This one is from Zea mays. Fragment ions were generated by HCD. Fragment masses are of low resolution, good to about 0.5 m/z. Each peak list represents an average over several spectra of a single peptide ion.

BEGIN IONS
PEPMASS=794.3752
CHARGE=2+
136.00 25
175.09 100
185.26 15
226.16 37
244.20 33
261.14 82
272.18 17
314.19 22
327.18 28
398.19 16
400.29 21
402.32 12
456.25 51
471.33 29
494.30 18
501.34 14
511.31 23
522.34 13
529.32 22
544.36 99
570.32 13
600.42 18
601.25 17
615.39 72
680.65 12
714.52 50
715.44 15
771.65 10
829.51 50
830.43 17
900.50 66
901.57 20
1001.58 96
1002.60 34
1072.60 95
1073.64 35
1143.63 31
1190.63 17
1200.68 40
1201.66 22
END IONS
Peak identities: 261.14 is y2; 544.36 is y5; 615.39 is y6; 714.52 is y7; 829.51 is y8; 900.50 is y9; 1001.58 is y10; 501.34 is y10(2+); 1072.60 is y11; 1143.63 is y12; 1200.68 is y13; 244.20 is y2-NH3; 456.25 is y4-NH3; 185.26 is b2-H2O; 570.32 is b7-NH3; 175.09 is a2; 715.44 is y7 M+1; 830.43 is y8 M+1; 901.57 is y9 M+1; 1002.60 is y10 M+1; 1073.64 is y11 M+1; 1201.66 is y13 M+1
Proposed peptide: AMANGAATADVAAPDNK
Posterior probability: 0.99
PTMs: none; Elemental formula: C64H106N20O25S; Calculated monoisotopic mass: 1586.7359 Da; Bond coverage: 10 of 16; Order not shown by the fragments: A1-N4, A13-D15, N16-K17